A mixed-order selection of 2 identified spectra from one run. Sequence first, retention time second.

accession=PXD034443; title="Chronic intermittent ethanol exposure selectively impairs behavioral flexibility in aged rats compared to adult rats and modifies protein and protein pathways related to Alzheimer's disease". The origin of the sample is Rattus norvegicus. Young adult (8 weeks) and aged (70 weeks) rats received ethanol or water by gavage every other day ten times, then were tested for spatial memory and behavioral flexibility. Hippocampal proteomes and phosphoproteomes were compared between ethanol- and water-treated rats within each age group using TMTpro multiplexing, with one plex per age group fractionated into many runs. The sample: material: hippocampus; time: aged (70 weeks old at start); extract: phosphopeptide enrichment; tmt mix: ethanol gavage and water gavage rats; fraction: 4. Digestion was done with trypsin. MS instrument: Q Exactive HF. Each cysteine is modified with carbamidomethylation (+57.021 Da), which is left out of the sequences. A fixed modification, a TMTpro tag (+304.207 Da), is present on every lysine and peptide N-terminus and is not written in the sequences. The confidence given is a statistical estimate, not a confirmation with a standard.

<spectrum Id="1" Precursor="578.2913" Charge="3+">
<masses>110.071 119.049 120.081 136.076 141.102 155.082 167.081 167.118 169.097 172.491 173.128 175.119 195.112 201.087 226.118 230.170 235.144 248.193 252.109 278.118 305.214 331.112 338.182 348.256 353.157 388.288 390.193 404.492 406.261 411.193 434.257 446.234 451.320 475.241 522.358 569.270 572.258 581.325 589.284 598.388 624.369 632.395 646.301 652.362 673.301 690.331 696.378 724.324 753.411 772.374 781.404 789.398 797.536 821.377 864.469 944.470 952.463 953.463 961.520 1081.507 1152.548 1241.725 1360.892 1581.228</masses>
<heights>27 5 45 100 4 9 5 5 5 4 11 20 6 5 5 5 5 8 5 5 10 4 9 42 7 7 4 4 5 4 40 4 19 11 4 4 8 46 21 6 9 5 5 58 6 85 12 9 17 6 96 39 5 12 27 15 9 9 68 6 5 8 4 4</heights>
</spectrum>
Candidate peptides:
* EFAEYVTNHYR - very high, 99%
Fragment annotation: 136.076 is immonium Y | 781.404 is b4+ | 690.331 is y5+ | 652.362 is b3+ | 581.325 is b2+ | 120.081 is immonium F | 434.257 is b1+ | 789.398 is y6+ | 110.071 is immonium H | 589.284 is y4+ | 175.119 is y1+ | 753.411 is a4+ | 944.470 is b5+ | 475.241 is y3+ | 305.214 is cleaved tag | 953.463 is y7+ isotope | 338.182 is y2+ | 952.463 is y7+ | 624.369 is a3+ | 572.258 is y4-NH3+ | 353.157 is internal-TNH | 673.301 is y5-NH3+ | 1081.507 is y8+ | 772.374 is y6-NH3+ | 1152.548 is y9+ | 252.109 is internal-NH | 201.087 is internal-AE | 406.261 is a1+
Elution time: 71.7 minutes

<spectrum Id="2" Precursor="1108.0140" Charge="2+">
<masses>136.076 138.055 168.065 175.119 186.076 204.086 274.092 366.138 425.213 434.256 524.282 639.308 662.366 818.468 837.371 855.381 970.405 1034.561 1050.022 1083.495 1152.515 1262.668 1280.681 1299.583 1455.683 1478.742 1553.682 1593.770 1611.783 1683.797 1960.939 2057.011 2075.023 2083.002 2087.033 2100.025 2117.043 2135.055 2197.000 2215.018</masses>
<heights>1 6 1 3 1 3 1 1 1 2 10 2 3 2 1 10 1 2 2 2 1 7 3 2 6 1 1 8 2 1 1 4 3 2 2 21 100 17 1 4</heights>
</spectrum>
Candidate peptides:
* ELDRFS(+79.97)LDSEDVYSR - very high, 99%
Fragment annotation: 855.381 is y7+ | 524.282 is y4+ | 1593.770 is b11-H3PO4+ | 1262.668 is b8-H3PO4+ | 1455.683 is y12-H3PO4+ | 2215.018 is precursor+ | 175.119 is y1+ | 662.366 is b3+ | 639.308 is y5+ | 1083.495 is y9+ | 1034.561 is b6-H3PO4+ | 1299.583 is y11-H3PO4+ | 818.468 is b4+ | 434.256 is b1+ | 1683.797 is y14-H3PO4+ | 837.371 is y7-H2O+ | 1152.515 is y10-H3PO4+ | 425.213 is y3+ | 970.405 is y8+ | 1478.742 is b10-H3PO4+ | 136.076 is immonium Y
Elution time: 90.0 minutes